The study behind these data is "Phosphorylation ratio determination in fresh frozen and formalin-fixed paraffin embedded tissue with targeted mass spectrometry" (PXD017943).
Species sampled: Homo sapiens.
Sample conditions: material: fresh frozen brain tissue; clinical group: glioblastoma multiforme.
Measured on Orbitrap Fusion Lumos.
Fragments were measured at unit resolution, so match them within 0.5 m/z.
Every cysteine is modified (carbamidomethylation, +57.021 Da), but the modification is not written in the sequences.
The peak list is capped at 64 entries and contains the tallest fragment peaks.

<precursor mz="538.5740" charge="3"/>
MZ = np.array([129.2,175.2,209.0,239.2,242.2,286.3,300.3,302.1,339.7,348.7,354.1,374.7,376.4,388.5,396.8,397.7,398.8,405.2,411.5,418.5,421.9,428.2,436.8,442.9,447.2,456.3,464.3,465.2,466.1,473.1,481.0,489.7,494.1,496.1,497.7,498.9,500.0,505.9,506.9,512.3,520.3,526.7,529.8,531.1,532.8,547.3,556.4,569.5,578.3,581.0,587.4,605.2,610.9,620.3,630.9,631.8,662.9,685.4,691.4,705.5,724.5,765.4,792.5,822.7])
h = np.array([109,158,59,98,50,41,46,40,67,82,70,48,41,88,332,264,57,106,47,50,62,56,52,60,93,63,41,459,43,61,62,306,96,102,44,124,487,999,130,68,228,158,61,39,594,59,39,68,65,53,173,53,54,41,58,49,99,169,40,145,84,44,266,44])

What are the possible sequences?
VRS[Phospho]FDHSGKDTER
Estimated confidence: 0.99
Alternatives: none

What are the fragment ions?
175.2  y1
239.2  b2-NH3
396.8  y7²⁺
405.2  y3
465.2  y8²⁺
498.9  b9-H3PO4²⁺
520.3  y4
532.8  parent-H2O³⁺
556.4  b10-H3PO4²⁺
587.4  b5-H3PO4
630.9  y11-H3PO4²⁺
685.4  b5
705.5  y6
724.5  b6-H3PO4
792.5  y7

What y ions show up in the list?
y1, y3, y4, y6, y7 and y8.

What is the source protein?
4'-phosphopantetheine phosphatase (PANK4, Q9NVE7), residues 61 to 73.

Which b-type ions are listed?
b5.

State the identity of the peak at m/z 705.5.
m/z 705.5 is labelled y6, which refers to the last 6 residues (GKDTER), charge 1+.